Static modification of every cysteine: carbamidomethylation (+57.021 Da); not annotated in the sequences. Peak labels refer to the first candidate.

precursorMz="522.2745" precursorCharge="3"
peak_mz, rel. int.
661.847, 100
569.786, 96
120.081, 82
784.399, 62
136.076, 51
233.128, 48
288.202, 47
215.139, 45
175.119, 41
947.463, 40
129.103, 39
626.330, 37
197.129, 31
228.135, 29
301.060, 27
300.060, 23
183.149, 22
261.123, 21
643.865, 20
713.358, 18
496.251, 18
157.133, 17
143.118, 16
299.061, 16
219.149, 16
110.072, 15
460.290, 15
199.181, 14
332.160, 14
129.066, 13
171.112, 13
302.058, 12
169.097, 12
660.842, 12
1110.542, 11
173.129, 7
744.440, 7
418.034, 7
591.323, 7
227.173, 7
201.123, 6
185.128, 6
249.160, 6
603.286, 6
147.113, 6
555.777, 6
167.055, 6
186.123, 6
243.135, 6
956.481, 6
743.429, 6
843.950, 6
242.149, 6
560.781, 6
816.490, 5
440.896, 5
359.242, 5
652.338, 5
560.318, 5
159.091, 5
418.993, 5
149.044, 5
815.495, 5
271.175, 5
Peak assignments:
y1 +R 175.119
y2 +L 288.202
y3 +A 359.242
y4 +T 460.290
y5 +M 591.323
y8++ +RED 496.251
y9++ +F 569.786
y10++ +L 626.330
y11++ +A 661.847
b2 +EI 243.135
y2-NH3 271.175
y9-H2O++ 560.781
b8-H2O 956.481
a2 215.139
int IA-CO 157.133
int IA 185.128
immonium F 120.081
Call: EIALFREDMTALR
Probability: 99%
PTMs: none
Chemical formula: C68H113N19O21S
Calculated mass: 1563.8079 Da
Backbone bonds with an ion: 9 of 12
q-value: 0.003
Species: Frankia alni

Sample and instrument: Sample from Frankia alni. Recorded for this sample: strain: ACN14a. Protease for the digest: trypsin. Data were collected on Q Exactive HF.